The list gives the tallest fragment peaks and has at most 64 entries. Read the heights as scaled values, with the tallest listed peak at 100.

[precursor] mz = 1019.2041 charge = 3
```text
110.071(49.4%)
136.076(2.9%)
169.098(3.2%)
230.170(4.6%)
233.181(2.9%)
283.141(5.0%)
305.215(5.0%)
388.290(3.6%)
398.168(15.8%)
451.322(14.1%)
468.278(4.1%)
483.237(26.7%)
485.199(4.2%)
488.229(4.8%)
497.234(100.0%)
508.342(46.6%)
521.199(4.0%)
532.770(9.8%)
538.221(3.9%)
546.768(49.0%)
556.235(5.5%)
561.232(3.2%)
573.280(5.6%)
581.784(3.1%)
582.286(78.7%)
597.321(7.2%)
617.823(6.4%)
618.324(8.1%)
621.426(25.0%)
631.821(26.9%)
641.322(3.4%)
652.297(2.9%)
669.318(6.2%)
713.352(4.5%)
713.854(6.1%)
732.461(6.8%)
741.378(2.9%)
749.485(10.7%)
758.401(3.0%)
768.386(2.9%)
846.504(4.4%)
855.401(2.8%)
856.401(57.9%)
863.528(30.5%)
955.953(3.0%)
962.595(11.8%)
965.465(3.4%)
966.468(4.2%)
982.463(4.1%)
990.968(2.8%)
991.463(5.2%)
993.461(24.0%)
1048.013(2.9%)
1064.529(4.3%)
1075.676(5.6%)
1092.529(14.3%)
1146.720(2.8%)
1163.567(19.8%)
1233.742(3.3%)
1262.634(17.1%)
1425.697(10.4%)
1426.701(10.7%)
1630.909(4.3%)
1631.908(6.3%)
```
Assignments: y1 +K[TMTpro] (451.32), y2 +G (508.34), y3 +L (621.43), y4 +Q (749.49), y5 +N (863.53), y6 +V (962.60), y7 +L (1075.68), y8 +A (1146.72), y9 +S (1233.74), y13 (1630.91), b1 +[TMTpro]-Y (468.28), b2 +E (597.32), b4 +SG (741.38), b5 +D (856.40), b6 +H (993.46), b6^2 (497.23), b7 +V (1092.53), b7^2 (546.77), b8 +A (1163.57), b8^2 (582.29), b9 +V (1262.63), b9^2 (631.82), b10 +Y (1425.70), b10^2 (713.35), b16^2 (990.97), y4-17 (732.46), y5-17 (846.50), b6-18^2 (488.23), b8-18^2 (573.28), b16-17^2 (982.46), a6 (965.47), a7 (1064.53), int PA (169.10), int PAN (283.14), int PAND (398.17), int PANDS (485.20), int PANDSA (556.24), immonium H (110.07), immonium Y (136.08), tag ion (305.22), b10^2 isotope (713.85), b16^2 isotope (991.46), b10 isotope (1426.70), y13 isotope (1631.91)
Sequences that fit:
1) [TMTpro]-YESGDHVAVYPANDSALVNQLGK[TMTpro], probability 99%
Precursor error: -0.1 ppm
Matched intensity: 87%
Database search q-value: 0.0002
Protein match: NADPH--cytochrome P450 reductase (POR, P16435)
Precursor neutral mass: 3054.590 Da

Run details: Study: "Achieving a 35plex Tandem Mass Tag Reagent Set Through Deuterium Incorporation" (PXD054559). The sample originates from Homo sapiens. Recorded for this sample: material: cells. Digestion was done with trypsin. These are HCD spectra.